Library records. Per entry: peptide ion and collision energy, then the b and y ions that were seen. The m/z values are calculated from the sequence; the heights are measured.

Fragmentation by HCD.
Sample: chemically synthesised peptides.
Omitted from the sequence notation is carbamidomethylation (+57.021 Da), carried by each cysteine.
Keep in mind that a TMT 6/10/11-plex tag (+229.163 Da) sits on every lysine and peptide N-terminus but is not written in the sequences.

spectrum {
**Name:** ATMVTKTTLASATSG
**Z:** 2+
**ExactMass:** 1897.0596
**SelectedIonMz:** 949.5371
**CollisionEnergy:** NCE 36
MZ|height [%]|annotation
163.071|8|y2
264.119|7|y3
301.207|55|b1
402.255|33|b2
533.295|56|b3
596.362|27|b7^2+
632.364|40|b4
646.886|79|b8^2+
703.428|80|b9^2+
733.412|23|b5
738.947|100|b10^2+
782.463|90|b11^2+
817.981|28|b12^2+
868.505|25|b13^2+
1090.669|8|b6
}

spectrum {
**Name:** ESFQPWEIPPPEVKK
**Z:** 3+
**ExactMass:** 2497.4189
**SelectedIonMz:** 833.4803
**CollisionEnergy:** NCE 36
MZ|height [%]|annotation
359.213|10|b1
376.276|10|y1
416.805|3|y3^2+
446.245|9|b2
481.326|1|y4^2+
529.852|18|y5^2+
578.379|51|y6^2+
593.313|20|b3
626.905|70|y7^2+
683.447|3|y8^2+
721.372|100|b4
733.534|7|y2
818.425|3|b5
832.602|6|y3
961.645|3|y4
1004.504|15|b6
1058.697|28|y5
1133.547|43|b7
1155.750|36|y6
1246.631|12|b8
1252.803|41|y7
1365.887|2|y8
}

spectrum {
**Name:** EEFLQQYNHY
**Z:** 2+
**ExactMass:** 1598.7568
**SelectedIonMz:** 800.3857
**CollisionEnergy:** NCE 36
MZ|height [%]|annotation
319.140|44|y2
359.213|18|b1
433.183|9|y3
488.255|47|b2
596.246|4|y4
635.324|100|b3
724.305|1|y5
748.408|84|b4
876.466|78|b5
965.448|1|y7
1004.525|55|b6
1167.588|16|b7
1281.631|19|b8
}